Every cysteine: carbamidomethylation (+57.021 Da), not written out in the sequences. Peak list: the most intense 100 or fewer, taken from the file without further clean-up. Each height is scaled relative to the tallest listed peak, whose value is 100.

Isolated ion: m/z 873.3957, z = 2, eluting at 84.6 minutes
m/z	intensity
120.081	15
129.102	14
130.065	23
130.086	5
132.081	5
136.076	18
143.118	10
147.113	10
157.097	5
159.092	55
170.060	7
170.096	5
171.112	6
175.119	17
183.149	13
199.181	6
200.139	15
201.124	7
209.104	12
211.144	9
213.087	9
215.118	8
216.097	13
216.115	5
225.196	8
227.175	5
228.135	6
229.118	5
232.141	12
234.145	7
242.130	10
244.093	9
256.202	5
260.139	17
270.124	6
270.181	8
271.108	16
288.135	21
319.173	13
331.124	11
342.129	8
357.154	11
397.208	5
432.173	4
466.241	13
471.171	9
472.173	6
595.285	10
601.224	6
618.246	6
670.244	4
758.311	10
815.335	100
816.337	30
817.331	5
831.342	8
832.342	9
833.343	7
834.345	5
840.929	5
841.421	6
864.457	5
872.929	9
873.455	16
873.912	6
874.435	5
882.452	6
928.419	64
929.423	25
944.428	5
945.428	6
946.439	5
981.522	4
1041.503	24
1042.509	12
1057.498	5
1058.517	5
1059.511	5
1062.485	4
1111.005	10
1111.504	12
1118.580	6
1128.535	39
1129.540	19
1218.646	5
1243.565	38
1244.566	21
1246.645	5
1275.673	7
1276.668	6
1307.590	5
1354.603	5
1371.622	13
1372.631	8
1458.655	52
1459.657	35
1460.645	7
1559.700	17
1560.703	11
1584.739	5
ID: WTSQDSLLGM[+31.9898]EFSGR
Estimated confidence: 0.90
Elemental formula: C74H112N20O27S; Error: +2.4 ppm; Protein match: Fatty acid synthase (FASN, P49327); Residues: 1592-1606; Protein's organism: Homo sapiens; Order not shown by the fragments: none
Annotated peaks:
m/z 175.12: y(1)
m/z 232.14: y(2)
m/z 319.17: y(3)
m/z 466.24: y(4)
m/z 595.29: y(5)
m/z 758.31: y(6)
m/z 815.34: y(7)
m/z 928.42: y(8)
m/z 1041.50: y(9)
m/z 1128.54: y(10)
m/z 1243.57: y(11)
m/z 1371.62: y(12)
m/z 1458.66: y(13)
m/z 1559.70: y(14)
m/z 288.14: b(2)
m/z 618.25: b(5)
m/z 1354.60: y(12)-NH3
m/z 270.12: b(2)-H2O
m/z 357.15: b(3)-H2O
m/z 601.22: b(5)-NH3
m/z 260.14: a(2)
m/z 143.12: LG-CO internal
m/z 171.11: LG internal
m/z 199.18: LL-CO internal
m/z 201.12: SL internal
m/z 216.10: SQ internal
m/z 227.18: LL internal
m/z 244.09: QD internal
m/z 331.12: SQD internal
m/z 432.17: TSQD internal
m/z 120.08: immonium F
m/z 159.09: immonium W
m/z 816.34: y(7)+i
m/z 929.42: y(8)+i
m/z 1042.51: y(9)+i
m/z 1129.54: y(10)+i
m/z 1244.57: y(11)+i
m/z 1372.63: y(12)+i
m/z 1459.66: y(13)+i
m/z 1560.70: y(14)+i

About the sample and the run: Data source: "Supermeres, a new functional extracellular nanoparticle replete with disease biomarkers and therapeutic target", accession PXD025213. The specimen is from Homo sapiens. The sample was digested using trypsin. Acquisition: HCD on Q Exactive Plus.